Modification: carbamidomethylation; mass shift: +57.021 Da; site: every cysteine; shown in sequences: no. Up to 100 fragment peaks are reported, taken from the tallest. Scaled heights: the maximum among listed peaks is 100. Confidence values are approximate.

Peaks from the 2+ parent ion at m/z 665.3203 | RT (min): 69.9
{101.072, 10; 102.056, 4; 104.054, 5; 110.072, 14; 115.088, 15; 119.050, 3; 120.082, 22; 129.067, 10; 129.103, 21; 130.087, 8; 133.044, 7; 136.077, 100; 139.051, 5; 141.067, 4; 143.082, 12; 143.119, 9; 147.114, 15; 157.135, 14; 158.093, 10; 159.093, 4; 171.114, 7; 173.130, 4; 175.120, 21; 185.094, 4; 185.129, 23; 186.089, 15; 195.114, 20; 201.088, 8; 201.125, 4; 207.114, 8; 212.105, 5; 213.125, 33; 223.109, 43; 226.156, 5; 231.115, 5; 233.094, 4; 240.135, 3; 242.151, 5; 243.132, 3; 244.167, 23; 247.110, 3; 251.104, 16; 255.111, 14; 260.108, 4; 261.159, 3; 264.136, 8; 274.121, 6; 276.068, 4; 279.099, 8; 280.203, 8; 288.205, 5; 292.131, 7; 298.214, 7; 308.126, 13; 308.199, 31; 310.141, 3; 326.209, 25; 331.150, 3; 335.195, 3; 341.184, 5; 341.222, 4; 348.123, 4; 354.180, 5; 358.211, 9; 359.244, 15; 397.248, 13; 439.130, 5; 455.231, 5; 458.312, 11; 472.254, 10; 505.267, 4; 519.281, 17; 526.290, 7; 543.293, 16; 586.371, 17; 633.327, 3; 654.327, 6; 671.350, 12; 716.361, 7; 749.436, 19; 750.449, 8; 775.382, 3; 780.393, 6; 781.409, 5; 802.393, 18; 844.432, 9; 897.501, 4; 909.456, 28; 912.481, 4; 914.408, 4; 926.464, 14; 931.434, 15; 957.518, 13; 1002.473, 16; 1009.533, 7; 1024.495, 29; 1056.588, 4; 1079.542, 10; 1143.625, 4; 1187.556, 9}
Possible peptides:
#1 AAYDCYQVALR - 99%
Monoisotopic mass: 1328.6183 Da | Precursor mass error: +5.8 ppm | Explained intensity: 25% | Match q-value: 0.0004 | Protein's organism: Candida albicans | Measured neutral mass: 1328.626 Da | Residues whose order the peaks leave open: D4-C5
Assignments: {"y1": 175.120, "y2": 288.205, "y3": 359.244, "y4": 458.312, "y5": 586.371, "y6": 749.436, "y8": 1024.495, "y9": 1187.556, "b2": 143.082, "y1-17": 158.093, "a2": 115.088, "internal-YDC": 439.130, "immonium Q": 101.072, "immonium C(cam)": 133.044, "immonium Y": 136.077}
Looks chimeric with: SYGIEFNPSSTK, charge 2, m/z 665.32; its peaks: y1 147.114, b2 251.104, b3 308.126, y3 335.195, y5 519.281, y6 633.327, y7 780.393, y10 1079.542

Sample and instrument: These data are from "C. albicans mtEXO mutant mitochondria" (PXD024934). The sample comes from Candida albicans. Recorded for this sample: material: isolated mitochondria; extract: FASP trypsin digest. Proteins were proteolysed with trypsin. Tandem mass spectra were obtained on LTQ Orbitrap Elite by means of HCD fragmentation.